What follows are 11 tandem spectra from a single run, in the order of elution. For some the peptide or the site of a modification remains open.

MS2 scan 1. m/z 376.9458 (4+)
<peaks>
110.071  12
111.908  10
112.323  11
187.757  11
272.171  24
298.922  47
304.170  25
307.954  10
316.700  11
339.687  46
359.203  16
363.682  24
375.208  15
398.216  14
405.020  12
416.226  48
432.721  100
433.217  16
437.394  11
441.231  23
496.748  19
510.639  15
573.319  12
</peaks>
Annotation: 272.171 [y2 +PR], 359.203 [y3 +S], 416.226 [y4 +G], 304.170 [b5^2+], 339.687 [b6^2+ +A], 375.208 [b7^2+ +A], 432.721 [b8^2+ +D], 496.748 [b9^2+ +Q], 398.216 [y4-H2O], 110.071 [immonium H]
Possible sequences: {"LRAEHAADQPGSPR": "99%"}
Precursor error: -0.1 ppm; Measured neutral mass: 1503.754 Da; Stretches of unproven order: L1-H5, P13-R14

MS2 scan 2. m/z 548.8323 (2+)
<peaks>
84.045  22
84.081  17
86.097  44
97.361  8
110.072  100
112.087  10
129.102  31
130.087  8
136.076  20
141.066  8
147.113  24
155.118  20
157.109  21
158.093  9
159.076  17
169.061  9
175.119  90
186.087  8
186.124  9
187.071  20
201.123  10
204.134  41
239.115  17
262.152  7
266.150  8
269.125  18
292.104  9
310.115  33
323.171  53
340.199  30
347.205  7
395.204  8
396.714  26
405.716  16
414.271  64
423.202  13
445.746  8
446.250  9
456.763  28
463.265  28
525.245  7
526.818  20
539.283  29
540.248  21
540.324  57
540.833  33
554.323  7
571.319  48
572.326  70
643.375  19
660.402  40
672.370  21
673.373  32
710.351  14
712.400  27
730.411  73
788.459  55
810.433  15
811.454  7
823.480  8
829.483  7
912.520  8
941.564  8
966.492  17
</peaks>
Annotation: 175.119 [y1 +R], 823.480 [b8], 157.109 [y1-H2O], 158.093 [y1-NH3], 540.324 [parent-NH3^2+], 84.045 [immonium Q-NH3], 86.097 [immonium L/I], 112.087 [immonium R-NH3]
Possible sequences: {"RQVLPAGTVR": "60%"}
Measured neutral mass: 1095.650 Da
Probable second peptide in the scan: DGHQSLLATR, charge 2, m/z 549.29; its peaks: 310.115 [b3], 347.205 [y3], 660.402 [y6], 788.459 [y7]

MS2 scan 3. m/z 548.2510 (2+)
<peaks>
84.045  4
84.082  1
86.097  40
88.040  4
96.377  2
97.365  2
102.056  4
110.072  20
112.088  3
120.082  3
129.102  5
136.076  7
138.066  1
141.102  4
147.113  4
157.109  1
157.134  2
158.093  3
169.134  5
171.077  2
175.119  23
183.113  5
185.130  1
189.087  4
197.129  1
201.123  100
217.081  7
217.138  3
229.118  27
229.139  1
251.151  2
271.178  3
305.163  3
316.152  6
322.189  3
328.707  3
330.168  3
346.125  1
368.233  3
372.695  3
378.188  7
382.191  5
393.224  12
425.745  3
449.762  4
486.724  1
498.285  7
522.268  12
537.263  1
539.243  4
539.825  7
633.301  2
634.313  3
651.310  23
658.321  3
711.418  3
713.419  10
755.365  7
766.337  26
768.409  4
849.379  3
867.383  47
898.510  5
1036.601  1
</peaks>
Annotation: 175.119 [y1 +R], 322.189 [y2 +F], 393.224 [y3 +A], 522.268 [y4 +E], 651.310 [y5 +E], 766.337 [y6 +D], 867.383 [y7 +T], 229.118 [b2 +DL], 330.168 [b3 +T], 157.109 [y1-H2O], 158.093 [y1-NH3], 305.163 [y2-NH3], 633.301 [y5-H2O], 849.379 [y7-H2O], 88.040 [a1], 201.123 [a2], 539.243 [parent-H2O^2+], 189.087 [int. TD-CO], 217.081 [int. TD], 346.125 [int. TDE], 84.045 [immonium E-H2O], 86.097 [immonium L/I], 102.056 [immonium E], 112.088 [immonium R-NH3], 120.082 [immonium F]
Possible sequences: {"DLTDEEAFR": "99%"}
Precursor error: -0.5 ppm; Measured neutral mass: 1094.487 Da; Stretches of unproven order: D1-L2

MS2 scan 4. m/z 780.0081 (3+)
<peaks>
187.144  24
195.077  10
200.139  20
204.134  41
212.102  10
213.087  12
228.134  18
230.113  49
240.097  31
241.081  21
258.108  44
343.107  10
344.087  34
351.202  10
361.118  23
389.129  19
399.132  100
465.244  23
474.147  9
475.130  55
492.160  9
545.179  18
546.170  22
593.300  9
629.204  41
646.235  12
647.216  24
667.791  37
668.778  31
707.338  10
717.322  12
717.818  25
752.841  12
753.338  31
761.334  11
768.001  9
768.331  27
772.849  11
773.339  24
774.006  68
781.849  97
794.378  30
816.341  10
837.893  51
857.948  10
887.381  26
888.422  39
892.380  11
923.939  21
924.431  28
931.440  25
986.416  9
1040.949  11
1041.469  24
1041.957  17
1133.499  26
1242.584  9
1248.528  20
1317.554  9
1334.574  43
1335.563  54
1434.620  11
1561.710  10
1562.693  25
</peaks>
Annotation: 204.134 [y2 +GK], 351.202 [y3 +F], 465.244 [y4 +N], 593.300 [y5 +Q], 707.338 [y6 +N], 794.378 [y7 +S], 931.440 [y8 +H], 1133.499 [y10 +SD], 1334.574 [y12 +SN], 667.791 [y12^2+], 717.322 [y13^2+ +V], 752.841 [y14^2+ +A], 1561.710 [y15 +G], 837.893 [y16^2+ +I], 888.422 [y17^2+ +T], 923.939 [y18^2+ +A], 1040.949 [y20^2+ +CM], 258.108 [b2 +QE], 361.118 [b3 +C], 492.160 [b4 +M], 816.341 [b16^2+], 1317.554 [y12-NH3], 772.849 [y15-NH3^2+], 240.097 [b2-H2O], 241.081 [b2-NH3], 343.107 [b3-H2O], 344.087 [b3-NH3], 474.147 [b4-H2O], 475.130 [b4-NH3], 545.179 [b5-H2O], 546.170 [b5-NH3], 646.235 [b6-H2O], 647.216 [b6-NH3], 887.381 [b9-H2O], 230.113 [a2], 774.006 [parent-H2O^3+], 228.134 [int. GAV]
Possible sequences: {"QECMATIGAVSNSDHSNQNFGK": "90%"}
Measured neutral mass: 2337.002 Da

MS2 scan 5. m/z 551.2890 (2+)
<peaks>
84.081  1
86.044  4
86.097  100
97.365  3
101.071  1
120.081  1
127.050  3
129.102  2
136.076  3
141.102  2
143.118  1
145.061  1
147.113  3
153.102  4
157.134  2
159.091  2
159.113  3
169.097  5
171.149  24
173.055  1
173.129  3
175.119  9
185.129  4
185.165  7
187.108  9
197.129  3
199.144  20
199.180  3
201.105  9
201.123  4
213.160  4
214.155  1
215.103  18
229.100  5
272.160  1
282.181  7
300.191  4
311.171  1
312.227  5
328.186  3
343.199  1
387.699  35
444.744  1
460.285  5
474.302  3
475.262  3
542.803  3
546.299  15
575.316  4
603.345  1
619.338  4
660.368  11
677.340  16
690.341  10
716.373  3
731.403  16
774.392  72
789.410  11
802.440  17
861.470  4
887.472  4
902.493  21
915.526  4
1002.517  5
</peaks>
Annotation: 175.119 [y1 +R], 475.262 [y4 +NVS], 546.299 [y5 +A], 677.340 [y6 +M], 774.392 [y7 +P], 387.699 [y7^2+], 887.472 [y8 +I], 215.103 [b2 +VD], 328.186 [b3 +I], 187.108 [a2], 300.191 [a3], 201.105 [int. PM-CO], 229.100 [int. PM], 86.097 [immonium L/I]
Possible sequences: {"VDIPMANVSR": "99%"}
Precursor error: -1.3 ppm; Measured neutral mass: 1100.563 Da; Stretches of unproven order: V1-D2, N7-S9
Probable second peptide in the scan: VVLVDDSVVR, charge 2, m/z 550.82; its peaks: 199.144 [b2], 312.227 [b3], 460.285 [y4], 575.316 [y5], 690.341 [y6], 789.410 [y7], 902.493 [y8]

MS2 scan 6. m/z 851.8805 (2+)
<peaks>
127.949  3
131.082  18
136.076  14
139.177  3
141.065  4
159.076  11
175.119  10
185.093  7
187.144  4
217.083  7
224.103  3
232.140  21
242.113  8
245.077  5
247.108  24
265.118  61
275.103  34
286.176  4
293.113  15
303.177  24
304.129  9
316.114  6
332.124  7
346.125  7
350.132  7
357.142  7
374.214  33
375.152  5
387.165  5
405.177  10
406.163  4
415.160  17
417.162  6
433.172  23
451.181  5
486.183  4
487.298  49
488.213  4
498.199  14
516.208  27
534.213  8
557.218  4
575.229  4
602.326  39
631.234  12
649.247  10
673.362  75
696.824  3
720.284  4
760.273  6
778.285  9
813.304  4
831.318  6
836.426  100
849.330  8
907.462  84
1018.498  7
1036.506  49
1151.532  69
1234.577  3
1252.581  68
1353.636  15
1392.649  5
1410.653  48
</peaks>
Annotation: 175.119 [y1 +R], 232.140 [y2 +G], 303.177 [y3 +A], 374.214 [y4 +A], 487.298 [y5 +L], 602.326 [y6 +D], 673.362 [y7 +A], 836.426 [y8 +Y], 907.462 [y9 +A], 1036.506 [y10 +E], 1151.532 [y11 +D], 1252.581 [y12 +T], 1353.636 [y13 +T], 1410.653 [y14 +G], 293.113 [b2 +EY], 350.132 [b3 +G], 451.181 [b4 +T], 1018.498 [y10-H2O], 1234.577 [y12-H2O], 1392.649 [y14-H2O], 696.824 [y14-H2O^2+], 275.103 [b2-H2O], 332.124 [b3-H2O], 433.172 [b4-H2O], 649.247 [b6-H2O], 778.285 [b7-H2O], 849.330 [b8-H2O], 265.118 [a2], 131.082 [int. GT-CO], 141.065 [int. GT-H2O], 159.076 [int. GT], 217.083 [int. TD], 245.077 [int. DE], 316.114 [int. DEA], 346.125 [int. TDE], 375.152 [int. GTTD], 417.162 [int. TDEA], 136.076 [immonium Y]
Possible sequences: {"EYGTTDEAYADLAAGR": "99%"}
Precursor error: -1.0 ppm; Measured neutral mass: 1701.746 Da; Stretches of unproven order: E1-Y2

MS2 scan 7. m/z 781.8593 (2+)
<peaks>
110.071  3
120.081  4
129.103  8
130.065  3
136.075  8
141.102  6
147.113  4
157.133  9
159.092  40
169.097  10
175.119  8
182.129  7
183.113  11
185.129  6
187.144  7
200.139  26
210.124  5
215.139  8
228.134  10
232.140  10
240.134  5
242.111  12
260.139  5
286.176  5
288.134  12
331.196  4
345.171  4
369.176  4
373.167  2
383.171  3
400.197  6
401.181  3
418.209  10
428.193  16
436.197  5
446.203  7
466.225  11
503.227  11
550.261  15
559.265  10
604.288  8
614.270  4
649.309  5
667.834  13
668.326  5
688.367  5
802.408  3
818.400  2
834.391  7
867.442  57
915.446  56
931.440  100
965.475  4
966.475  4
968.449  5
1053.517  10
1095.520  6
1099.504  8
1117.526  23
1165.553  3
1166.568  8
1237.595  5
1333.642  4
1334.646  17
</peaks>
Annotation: 175.119 [y1 +R], 232.140 [y2 +G], 436.197 [y4 +GM[+15.9949]], 649.309 [y6 +NV], 834.391 [y8 +GQ], 931.440 [y9 +P], 466.225 [y9^2+], 1117.526 [y10 +W], 559.265 [y10^2+], 446.203 [b4], 867.442 [y9-CH4SO], 1053.517 [y10-CH4SO], 242.111 [b3-H2O], 428.193 [b4-H2O], 614.270 [b5-H2O], 418.209 [a4], 159.092 [immonium W]
Possible sequences: {"GTTWWPGQNVGM[+15.9949]GR": "99%"}
Precursor error: -3.5 ppm; Measured neutral mass: 1561.704 Da; Stretches of unproven order: G1-W4, G7-Q8, N9-V10, G11-M12

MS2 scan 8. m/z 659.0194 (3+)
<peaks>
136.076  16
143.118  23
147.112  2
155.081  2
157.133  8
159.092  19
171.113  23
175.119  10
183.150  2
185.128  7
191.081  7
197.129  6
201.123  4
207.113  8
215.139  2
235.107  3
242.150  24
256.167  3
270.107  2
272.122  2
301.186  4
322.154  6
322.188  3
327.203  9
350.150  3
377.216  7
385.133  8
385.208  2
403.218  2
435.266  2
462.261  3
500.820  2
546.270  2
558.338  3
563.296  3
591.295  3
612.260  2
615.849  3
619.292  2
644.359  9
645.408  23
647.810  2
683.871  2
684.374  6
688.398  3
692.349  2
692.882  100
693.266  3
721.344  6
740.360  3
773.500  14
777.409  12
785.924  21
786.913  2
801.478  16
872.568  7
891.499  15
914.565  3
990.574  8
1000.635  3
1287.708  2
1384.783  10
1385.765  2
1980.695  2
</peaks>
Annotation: 175.119 [y1 +R], 322.188 [y2 +F], 435.266 [y3 +I], 645.408 [y5 +PL], 773.500 [y6 +K], 872.568 [y7 +V], 1000.635 [y8 +Q], 500.820 [y8^2+], 558.338 [y9^2+ +D], 615.849 [y10^2+ +D], 1287.708 [y11 +G], 644.359 [y11^2+], 1384.783 [y12 +P], 692.882 [y12^2+], 785.924 [y13^2+ +W], 171.113 [b2 +GL], 242.150 [b3 +A], 591.295 [b5 +YW], 683.871 [y12-H2O^2+], 684.374 [y12-NH3^2+], 777.409 [y13-NH3^2+], 143.118 [a2], 563.296 [a5], 155.081 [int. PG], 157.133 [int. LA-CO], 185.128 [int. LA], 207.113 [int. AY-CO], 235.107 [int. AY], 270.107 [int. PGD], 322.154 [int. YW-CO], 350.150 [int. YW], 385.133 [int. PGDD], 612.260 [int. PGDDQV], 136.076 [immonium Y], 159.092 [immonium W]
Possible sequences: {"GLAYWPGDDQVKPLIFR": "99%"}
Precursor error: +0.0 ppm; Measured neutral mass: 1974.036 Da; Stretches of unproven order: G1-L2, P13-L14

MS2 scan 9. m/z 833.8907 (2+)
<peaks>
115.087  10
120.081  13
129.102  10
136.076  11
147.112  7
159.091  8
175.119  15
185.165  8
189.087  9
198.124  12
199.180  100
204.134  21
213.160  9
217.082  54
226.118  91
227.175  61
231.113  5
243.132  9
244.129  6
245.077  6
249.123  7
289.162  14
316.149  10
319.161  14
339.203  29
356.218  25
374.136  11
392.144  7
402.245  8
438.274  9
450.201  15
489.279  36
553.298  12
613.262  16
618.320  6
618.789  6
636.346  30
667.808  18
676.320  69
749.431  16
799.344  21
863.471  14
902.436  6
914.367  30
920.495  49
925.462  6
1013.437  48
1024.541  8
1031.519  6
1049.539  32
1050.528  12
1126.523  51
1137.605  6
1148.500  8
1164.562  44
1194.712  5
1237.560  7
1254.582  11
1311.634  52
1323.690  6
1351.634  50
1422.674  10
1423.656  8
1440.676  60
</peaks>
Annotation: 147.112 [y1 +K], 204.134 [y2 +G], 319.161 [y3 +D], 450.201 [y4 +M], 613.262 [y5 +Y], 799.344 [y6 +W], 914.367 [y7 +D], 1013.437 [y8 +V], 1126.523 [y9 +I], 1254.582 [y10 +Q], 1351.634 [y11 +P], 676.320 [y11^2+], 217.082 [b2 +TD], 316.149 [b3 +V], 129.102 [y1-H2O], 1237.560 [y10-NH3], 618.789 [y10-H2O^2+], 667.808 [y11-NH3^2+], 189.087 [a2], 339.203 [int. PQI], 553.298 [int. PQIVD], 136.076 [immonium Y], 159.091 [immonium W]
Possible sequences: {"TDVPQIVDWYMDGK": "99%"}
Precursor error: -2.4 ppm; Measured neutral mass: 1665.767 Da; Stretches of unproven order: T1-D2
Probable second peptide in the scan: LIEFDEGNLFSLNR, charge 2, m/z 833.93; its peaks: 175.119 [y1], 227.175 [b2], 289.162 [y2], 356.218 [b3], 402.245 [y3], 489.279 [y4], 636.346 [y5], 749.431 [y6], 863.471 [y7], 920.495 [y8], 1049.539 [y9], 1164.562 [y10], 1311.634 [y11], 1440.676 [y12]

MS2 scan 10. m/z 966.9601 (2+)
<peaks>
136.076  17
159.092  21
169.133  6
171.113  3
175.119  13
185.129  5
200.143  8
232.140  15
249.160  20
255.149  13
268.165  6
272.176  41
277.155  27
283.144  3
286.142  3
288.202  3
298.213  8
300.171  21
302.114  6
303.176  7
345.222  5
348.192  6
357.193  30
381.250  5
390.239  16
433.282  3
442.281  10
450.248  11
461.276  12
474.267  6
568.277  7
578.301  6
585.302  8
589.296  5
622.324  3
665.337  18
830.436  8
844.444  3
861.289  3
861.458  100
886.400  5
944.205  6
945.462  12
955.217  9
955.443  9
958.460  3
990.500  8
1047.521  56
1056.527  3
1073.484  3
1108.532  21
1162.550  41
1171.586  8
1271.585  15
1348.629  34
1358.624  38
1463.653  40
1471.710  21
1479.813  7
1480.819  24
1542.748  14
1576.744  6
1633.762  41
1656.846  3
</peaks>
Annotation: 175.119 [y1 +R], 232.140 [y2 +G], 303.176 [y3 +A], 450.248 [y4 +F], 578.301 [y5 +Q], 665.337 [y6 +S], 861.458 [y8 +PV], 990.500 [y9 +E], 1047.521 [y10 +G], 1162.550 [y11 +D], 1348.629 [y12 +W], 1463.653 [y13 +D], 1576.744 [y14 +L], 1633.762 [y15 +G], 300.171 [b2 +WL], 357.193 [b3 +G], 585.302 [b5 +LD], 272.176 [a2], 958.460 [parent-NH3^2+], 171.113 [int. LG], 286.142 [int. GLD], 302.114 [int. DW], 159.092 [immonium W]
Possible sequences: {"WLGLDWDGEPVSQFAGR": "90%"}
Precursor error: -5.7 ppm; Measured neutral mass: 1931.906 Da; Stretches of unproven order: W1-L2, P10-V11
Probable second peptide in the scan: YLLALSYYDQIDEIGR, charge 2, m/z 966.49; its peaks: 277.155 [b2], 345.222 [y3], 390.239 [b3], 461.276 [b4], 474.267 [y4], 589.296 [y5], 830.436 [y7], 945.462 [y8], 1108.532 [y9], 1271.585 [y10], 1358.624 [y11], 1471.710 [y12], 1542.748 [y13]

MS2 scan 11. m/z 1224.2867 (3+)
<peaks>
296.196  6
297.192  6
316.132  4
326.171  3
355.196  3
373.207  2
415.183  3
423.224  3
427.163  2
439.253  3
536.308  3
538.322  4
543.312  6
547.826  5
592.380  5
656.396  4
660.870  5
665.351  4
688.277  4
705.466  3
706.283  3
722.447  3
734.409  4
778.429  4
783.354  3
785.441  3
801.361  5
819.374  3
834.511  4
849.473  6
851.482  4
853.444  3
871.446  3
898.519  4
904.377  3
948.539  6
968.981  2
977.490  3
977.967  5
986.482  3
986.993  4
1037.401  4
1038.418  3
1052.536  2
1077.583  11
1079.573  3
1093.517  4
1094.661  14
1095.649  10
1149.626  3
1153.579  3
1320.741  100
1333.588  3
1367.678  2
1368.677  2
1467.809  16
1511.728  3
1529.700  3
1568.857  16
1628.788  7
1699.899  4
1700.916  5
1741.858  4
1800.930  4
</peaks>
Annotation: 373.207 [y3 +EPK], 543.312 [y5 +AV], 656.396 [y6 +I], 785.441 [y7 +E], 898.519 [y8 +I], 1094.661 [y10 +PV], 547.826 [y10^2+], 1320.741 [y12 +PE], 660.870 [y12^2+], 1467.809 [y13 +F], 734.409 [y13^2+], 1568.857 [y14 +T], 1699.899 [y15 +M], 1800.930 [y16 +T], 706.283 [b7], 819.374 [b8 +L], 1037.401 [b10 +CD], 1333.588 [b13 +PAK], 1529.700 [b15 +PV], 1628.788 [b16 +V], 1741.858 [b17 +L], 871.446 [b17^2+], 986.482 [b19^2+ +ET], 355.196 [y3-H2O], 415.183 [b4-H2O], 688.277 [b7-H2O], 801.361 [b8-H2O], 904.377 [b9-H2O], 1511.728 [b15-H2O], 977.490 [b19-H2O^2+], 977.967 [b19-NH3^2+], 1093.517 [b21-H2O^2+], 296.196 [int. PVV], 297.192 [int. PAK], 326.171 [int. EPV], 423.224 [int. PEPV], 439.253 [int. EPVI], 536.308 [int. PEPVI], 538.322 [int. PVVLE], 592.380 [int. PAKPVV], 665.351 [int. PEPVIE], 1700.916 [y15 isotope]
Possible sequences: {"ETTTGDTLCDPAKPVVLETMTFPEPVIEIAVEPK": "90%"}
Measured neutral mass: 3669.838 Da

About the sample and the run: The sample comes from Paracoccus denitrificans SD1. The study asks which enzymes let Paracoccus denitrificans grow on the PET monomer ethylene glycol. Label-free whole-cell proteomics compared cells grown on ethylene glycol with cells grown on glyoxylate, and also profiled laboratory-evolved strains grown on ethylene glycol. The sample: material: cells. Proteolysis: trypsin. Spectra were acquired by HCD fragmentation; the instrument was Orbitrap Exploris 480.